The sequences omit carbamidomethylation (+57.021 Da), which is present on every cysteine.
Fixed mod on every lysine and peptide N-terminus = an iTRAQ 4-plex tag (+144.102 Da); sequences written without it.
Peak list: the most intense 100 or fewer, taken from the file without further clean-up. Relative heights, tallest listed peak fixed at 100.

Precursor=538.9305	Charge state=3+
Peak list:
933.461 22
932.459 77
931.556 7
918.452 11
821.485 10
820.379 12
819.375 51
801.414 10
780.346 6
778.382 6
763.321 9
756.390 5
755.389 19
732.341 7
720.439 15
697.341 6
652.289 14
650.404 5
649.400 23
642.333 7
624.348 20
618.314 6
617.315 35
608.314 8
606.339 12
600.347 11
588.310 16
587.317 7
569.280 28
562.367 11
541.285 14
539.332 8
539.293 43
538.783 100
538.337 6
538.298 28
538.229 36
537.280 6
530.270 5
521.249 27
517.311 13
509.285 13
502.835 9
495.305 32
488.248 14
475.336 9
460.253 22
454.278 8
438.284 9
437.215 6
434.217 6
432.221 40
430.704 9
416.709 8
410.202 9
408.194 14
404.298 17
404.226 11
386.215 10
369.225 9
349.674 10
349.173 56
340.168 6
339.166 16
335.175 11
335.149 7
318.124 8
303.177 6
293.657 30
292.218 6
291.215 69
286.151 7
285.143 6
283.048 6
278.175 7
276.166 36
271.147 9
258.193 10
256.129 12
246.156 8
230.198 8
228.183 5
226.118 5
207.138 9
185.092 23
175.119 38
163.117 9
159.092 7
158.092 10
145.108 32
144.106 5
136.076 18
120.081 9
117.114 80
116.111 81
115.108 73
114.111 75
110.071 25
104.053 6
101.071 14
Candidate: TADHQYMEGFK
Certainty: 0.99
Formula: C66[13C]6H107N17[15N]2O21S; Precursor error: -3.4 ppm; Bond coverage: 9 of 10; Order not shown by the fragments: A2-D3
Peak annotations: [(116.111, "reporter"), (117.114, "reporter"), (114.111, "reporter"), (115.108, "reporter"), (291.215, "y1"), (349.173, "b5^2+"), (432.221, "b3"), (145.108, "intact tag"), (495.305, "y3"), (569.280, "b4"), (110.071, "immonium H"), (624.348, "y4"), (755.389, "y5"), (136.076, "immonium Y"), (541.285, "a4"), (101.071, "immonium Q"), (606.339, "y4-18"), (918.452, "y6"), (404.226, "a3"), (349.674, "b5^2+ isotope"), (438.284, "y2"), (430.704, "b6^2+"), (120.081, "immonium F"), (246.156, "b1"), (285.143, "b4^2+"), (697.341, "b5"), (104.053, "immonium M"), (292.218, "y1 isotope"), (756.390, "y5 isotope")]

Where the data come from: Origin (species): Mus musculus. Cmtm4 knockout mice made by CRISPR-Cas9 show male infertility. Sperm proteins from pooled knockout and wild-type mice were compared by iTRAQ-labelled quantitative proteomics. Sample conditions: material: sperm; itraq mix: Cmtm4 knockout and wild type. Proteolysis was carried out with trypsin. Run on Q Exactive.